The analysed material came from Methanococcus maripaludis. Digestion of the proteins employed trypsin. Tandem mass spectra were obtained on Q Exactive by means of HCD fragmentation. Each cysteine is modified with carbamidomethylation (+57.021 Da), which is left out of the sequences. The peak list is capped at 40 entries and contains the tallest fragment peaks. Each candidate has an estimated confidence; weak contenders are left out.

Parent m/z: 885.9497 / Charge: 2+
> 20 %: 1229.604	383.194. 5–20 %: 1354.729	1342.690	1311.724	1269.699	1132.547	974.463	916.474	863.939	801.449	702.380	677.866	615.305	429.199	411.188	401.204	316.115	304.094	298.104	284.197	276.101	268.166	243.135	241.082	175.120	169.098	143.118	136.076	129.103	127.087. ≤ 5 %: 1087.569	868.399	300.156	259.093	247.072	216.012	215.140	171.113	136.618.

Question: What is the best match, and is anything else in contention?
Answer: EEGIIPSEDVPELTSR (prob. 90%)

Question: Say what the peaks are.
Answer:
| m/z | ion |
|---|---|
| 143.12 | GI-CO internal |
| 171.11 | GI internal |
| 175.12 | y1 |
| 215.14 | LT internal |
| 241.08 | b2-H2O |
| 243.14 | EL internal |
| 259.09 | b2 |
| 284.20 | GII internal |
| 298.10 | b3-H2O |
| 300.16 | EGI internal |
| 316.12 | b3 |
| 401.20 | a4 |
| 411.19 | b4-H2O |
| 429.20 | b4 |
| 615.31 | y11(2+) |
| 702.38 | y6 |
| 801.45 | y7 |
| 916.47 | y8 |
| 1132.55 | y10 |
| 1229.60 | y11 |
| 1342.69 | y12 |

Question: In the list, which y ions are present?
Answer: y1, y6, y7, y8, y10, y11 and y12.

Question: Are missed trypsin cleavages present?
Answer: No site was missed.

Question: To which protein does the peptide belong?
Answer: F420-non-reducing hydrogenase small subunit (H0S71_00625, A0A7J9S1I0), residues 117 to 132; the same sequence is also encoded elsewhere (other genes: 8).